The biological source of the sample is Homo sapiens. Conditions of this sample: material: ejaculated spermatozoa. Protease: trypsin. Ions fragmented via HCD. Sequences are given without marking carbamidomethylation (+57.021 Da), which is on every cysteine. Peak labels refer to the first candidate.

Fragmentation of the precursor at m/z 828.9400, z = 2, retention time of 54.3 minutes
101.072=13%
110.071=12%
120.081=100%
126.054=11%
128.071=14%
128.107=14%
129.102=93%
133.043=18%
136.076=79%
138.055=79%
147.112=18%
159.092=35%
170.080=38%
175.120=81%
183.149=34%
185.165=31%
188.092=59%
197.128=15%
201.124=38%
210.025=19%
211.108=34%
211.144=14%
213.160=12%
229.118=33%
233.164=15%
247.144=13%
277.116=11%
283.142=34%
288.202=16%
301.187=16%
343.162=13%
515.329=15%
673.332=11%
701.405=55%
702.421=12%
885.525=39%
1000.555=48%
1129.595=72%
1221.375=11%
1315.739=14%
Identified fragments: W immonium (159.092) | y_1 (175.120) | a_2 (201.124) | b_2-H2O (211.108) | b_2 (229.118) | y_2 (288.202) | b_3 (343.162) | y_4 (515.329) | y_5 (701.405) | y_7 (885.525) | y_8 (1000.555) | y_9 (1129.595)
Likeliest peptide: [+42.0106]-SVNGKEDAIWNLLR (0.99)
Modifications: acetylation on the N-terminus
Monoisotopic mass: 1655.8631 Da
Mass error: +1.4 ppm
Matched intensity: 37%
Cleavages seen: 9 of 13
Source protein: Lactotransferrin (LTF, P02788)
Organism: Homo sapiens
Precursor neutral mass: 1655.865 Da
Order taken from the database: S1-V2, G4-K5, A8-I9, N11-L12